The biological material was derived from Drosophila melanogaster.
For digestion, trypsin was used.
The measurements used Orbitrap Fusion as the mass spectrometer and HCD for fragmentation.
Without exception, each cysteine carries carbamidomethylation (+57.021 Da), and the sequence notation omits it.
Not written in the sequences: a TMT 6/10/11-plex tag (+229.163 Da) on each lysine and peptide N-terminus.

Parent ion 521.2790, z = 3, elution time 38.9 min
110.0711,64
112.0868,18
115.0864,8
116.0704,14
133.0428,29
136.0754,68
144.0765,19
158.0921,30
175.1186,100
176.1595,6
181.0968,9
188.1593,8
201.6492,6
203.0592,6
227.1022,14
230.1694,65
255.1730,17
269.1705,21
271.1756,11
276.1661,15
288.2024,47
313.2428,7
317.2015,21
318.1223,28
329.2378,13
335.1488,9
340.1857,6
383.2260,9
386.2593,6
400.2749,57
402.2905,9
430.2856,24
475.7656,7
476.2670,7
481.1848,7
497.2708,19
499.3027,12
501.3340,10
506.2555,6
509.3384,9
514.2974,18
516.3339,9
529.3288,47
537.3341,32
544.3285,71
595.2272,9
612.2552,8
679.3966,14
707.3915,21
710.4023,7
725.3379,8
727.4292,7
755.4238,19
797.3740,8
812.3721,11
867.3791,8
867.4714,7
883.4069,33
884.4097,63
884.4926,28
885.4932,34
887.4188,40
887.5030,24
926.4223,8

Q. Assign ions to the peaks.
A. 110.07: immonium H; 112.09: immonium R-NH3; 136.08: immonium Y; 158.09: y_1-NH3; 175.12: y_1; 230.17: cleaved tag; 269.17: b_3^2+; 276.17: y_2; 329.24: b_1; 383.23: b_5^2+; 400.27: b_2; 506.26: y_4; 509.34: a_3; 537.33: b_3; 797.37: y_6; 926.42: y_7

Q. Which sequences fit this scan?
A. VAHVEYQTETR (prob. 99%)

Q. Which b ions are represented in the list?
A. b1, b2, b3 and b5.

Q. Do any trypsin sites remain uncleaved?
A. None were missed.